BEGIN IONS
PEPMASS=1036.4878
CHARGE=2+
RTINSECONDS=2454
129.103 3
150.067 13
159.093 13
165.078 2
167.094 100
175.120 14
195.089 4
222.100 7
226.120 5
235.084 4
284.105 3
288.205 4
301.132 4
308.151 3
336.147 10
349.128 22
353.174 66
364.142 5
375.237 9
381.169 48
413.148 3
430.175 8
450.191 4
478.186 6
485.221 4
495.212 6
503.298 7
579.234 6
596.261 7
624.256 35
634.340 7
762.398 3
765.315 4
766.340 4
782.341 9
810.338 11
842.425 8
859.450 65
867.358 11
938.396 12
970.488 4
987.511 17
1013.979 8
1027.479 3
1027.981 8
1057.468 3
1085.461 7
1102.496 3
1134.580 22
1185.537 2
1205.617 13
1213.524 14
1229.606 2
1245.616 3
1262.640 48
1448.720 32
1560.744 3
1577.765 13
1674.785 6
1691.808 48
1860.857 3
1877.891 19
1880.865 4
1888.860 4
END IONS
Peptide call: H[Carbamidomethyl]WNEWGAFQPQMQSLR (60%); alternatively [Carbamidomethyl]-HWNEWGAFQPQMQSLR (30%)
The doubt is over which residue is modified.
From protein: Beta-crystallin B1 (CRYBB1, P53674); Position in protein: 215-230; Species: Homo sapiens
What each peak is, taking the likeliest candidate: 159.093 Imm-W, 167.094 a1, 175.120 y1, 226.120 int QP, 288.205 y2, 301.132 int WN, 353.174 a2, 375.237 y3, 381.169 b2, 430.175 int WNE, 478.186 b3-NH3, 485.221 int QPQM, 495.212 b3, 503.298 y4, 596.261 a4, 624.256 b4, 634.340 y5, 762.398 y6, 782.341 a5, 810.338 b5, 842.425 y7-NH3, 859.450 y7, 867.358 b6, 938.396 b7, 970.488 y8-NH3, 987.511 y8, 1027.479 prec-H2O^2, 1027.981 prec-NH3^2, 1057.468 a8, 1085.461 b8, 1134.580 y9, 1185.537 a9, 1205.617 y10, 1213.524 b9, 1245.616 y11-NH3, 1262.640 y11, 1448.720 y12, 1560.744 y13-NH3, 1577.765 y13, 1674.785 y14-NH3, 1691.808 y14, 1860.857 y15-NH3, 1877.891 y15

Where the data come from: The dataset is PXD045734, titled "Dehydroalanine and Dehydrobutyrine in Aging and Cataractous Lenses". The sample originates from Homo sapiens. Conditions of this sample: material: lens fiber cells; extract: urea-insoluble fraction. Enzymatic digestion was performed using trypsin. Instrument and fragmentation method: Q Exactive, HCD.